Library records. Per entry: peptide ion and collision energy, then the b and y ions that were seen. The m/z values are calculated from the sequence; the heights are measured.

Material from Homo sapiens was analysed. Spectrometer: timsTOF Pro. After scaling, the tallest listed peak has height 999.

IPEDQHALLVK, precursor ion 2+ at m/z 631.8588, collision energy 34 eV
- (543.39 845) (y5)
- (583.27 911) (b5)
- (720.33 296) (b6)
- (791.37 900) (b7)
- (904.45 999) (b8)
- (923.53 626) (y8)
- (1017.54 220) (b9)
- (1052.57 659) (y9)
- (1116.60 999) (b10)
- (1149.63 571) (y10)

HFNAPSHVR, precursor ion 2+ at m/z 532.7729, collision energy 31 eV
- (285.13 888) (b2)
- (399.18 563) (b3)
- (411.25 418) (y3)
- (498.28 521) (y4)
- (595.33 999) (y5)
- (666.37 922) (y6)
- (780.41 965) (y7)
- (927.48 248) (y8)

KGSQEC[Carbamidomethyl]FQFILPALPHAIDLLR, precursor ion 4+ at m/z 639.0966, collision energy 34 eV
- (401.29 810) (y3)
- (467.78 574) (y8 2+)
- (516.31 391) (y4)
- (530.26 419) (b5)
- (608.36 770) (y11 2+)
- (629.40 628) (y5)
- (664.91 803) (y12 2+)
- (690.29 472) (b6)
- (837.36 364) (b7)
- (837.49 635) (y7)
- (934.55 999) (y8)
- (965.41 412) (b8)
- (1047.63 722) (y9)
- (1112.48 446) (b9)
- (1118.67 297) (y10)
- (1215.72 405) (y11)

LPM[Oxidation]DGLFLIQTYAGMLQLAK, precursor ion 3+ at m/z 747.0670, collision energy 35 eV
- (331.23 298) (y3)
- (358.18 355) (b3)
- (459.29 355) (y4)
- (530.23 188) (b5)
- (572.38 460) (y5)
- (643.31 171) (b6)
- (703.42 464) (y6)
- (760.44 999) (y7)
- (790.38 508) (b7)
- (831.48 762) (y8)
- (903.46 438) (b8)
- (994.54 307) (y9)
- (1016.55 399) (b9)
- (1095.59 197) (y10)
- (1144.61 188) (b10)
- (1223.65 456) (y11)

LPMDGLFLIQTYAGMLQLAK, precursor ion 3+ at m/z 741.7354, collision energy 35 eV
- (331.23 272) (y3)
- (342.18 548) (b3)
- (459.29 455) (y4)
- (514.23 234) (b5)
- (572.38 349) (y5)
- (612.33 476) (y11 2+)
- (627.32 506) (b6)
- (703.42 208) (y6)
- (760.44 736) (y7)
- (774.39 999) (b7)
- (831.48 323) (y8)
- (887.47 570) (b8)
- (994.54 553) (y9)
- (1000.55 85) (b9)
- (1095.59 349) (y10)
- (1128.61 319) (b10)
- (1223.65 149) (y11)

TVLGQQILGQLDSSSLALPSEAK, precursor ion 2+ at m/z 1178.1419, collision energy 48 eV
- (314.21 315) (b3)
- (499.29 295) (b5)
- (531.28 999) (y5)
- (627.35 512) (b6)
- (644.36 822) (y6)
- (715.40 389) (y7)
- (740.43 44) (b7)
- (853.51 320) (b8)
- (910.54 364) (b9)
- (915.51 354) (y9)
- (1002.55 394) (y10)
- (1038.59 344) (b10)
- (1089.58 546) (y11)
- (1151.68 153) (b11)
- (1204.61 310) (y12)
- (1317.69 256) (y13)
- (1502.77 325) (y15)
- (1615.85 443) (y16)

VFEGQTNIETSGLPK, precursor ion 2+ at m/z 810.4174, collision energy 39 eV
- (357.25 904) (y3)
- (376.19 904) (b3)
- (501.30 655) (y5)
- (561.27 646) (b5)
- (602.35 715) (y6)
- (662.31 999) (b6)
- (731.39 629) (y7)
- (776.36 715) (b7)
- (844.48 224) (y8)
- (889.44 603) (b8)
- (958.52 422) (y9)
- (1059.57 103) (y10)
- (1187.63 672) (y11)
- (1244.65 198) (y12)
- (1373.69 740) (y13)
- (1473.72 577) (b14)

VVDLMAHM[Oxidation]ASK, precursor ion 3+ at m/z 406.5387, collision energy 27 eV
- (234.14 283) (y2)
- (396.18 221) (y7 2+)
- (452.22 624) (y4)
- (452.72 999) (y8 2+)
- (510.24 538) (y9 2+)
- (589.28 989) (y5)
- (660.31 413) (y6)
- (791.35 264) (y7)
- (904.44 500) (y8)
- (1019.46 514) (y9)

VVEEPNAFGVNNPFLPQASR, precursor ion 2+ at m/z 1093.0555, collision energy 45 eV
- (328.19 688) (b3)
- (457.23 180) (b4)
- (461.25 999) (y4)
- (554.28 647) (b5)
- (558.30 540) (y5)
- (671.38 614) (y6)
- (739.36 393) (b7)
- (886.43 843) (b8)
- (915.50 475) (y8)
- (1042.52 369) (b10)
- (1143.59 737) (y10)

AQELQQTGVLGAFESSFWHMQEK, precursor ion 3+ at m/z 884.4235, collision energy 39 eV
- (329.15 443) (b3)
- (404.21 999) (y3)
- (442.23 467) (b4)
- (535.25 538) (y4)
- (570.29 313) (b5)
- (672.31 443) (y5)
- (698.35 532) (b6)
- (792.35 455) (y13 2+)
- (856.42 934) (b8)
- (858.39 319) (y6)
- (926.94 431) (y16 2+)
- (955.48 449) (b9)
- (977.46 473) (y17 2+)
- (1041.49 609) (y18 2+)
- (1068.57 254) (b10)
- (1105.52 976) (y19 2+)
- (1162.06 260) (y20 2+)
- (1179.53 177) (y9)
- (1226.58 431) (y21 2+)
- (1455.64 520) (y11)
- (1583.69 319) (y13)

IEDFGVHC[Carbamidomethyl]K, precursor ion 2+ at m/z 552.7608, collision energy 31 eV
- (307.14 301) (y2)
- (358.16 334) (b3)
- (444.20 605) (y3)
- (543.27 174) (y4)
- (562.25 287) (b5)
- (600.29 999) (y5)
- (747.36 732) (y6)
- (798.38 247) (b7)
- (862.39 976) (y7)
- (958.41 531) (b8)
- (991.43 371) (y8)

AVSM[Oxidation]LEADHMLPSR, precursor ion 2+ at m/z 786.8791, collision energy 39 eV
- (518.26 749) (b5)
- (603.33 999) (y5)
- (740.39 577) (y6)
- (855.41 595) (y7)
- (926.45 399) (y8)
- (970.43 202) (b9)
- (1055.49 280) (y9)
- (1214.55 137) (b11)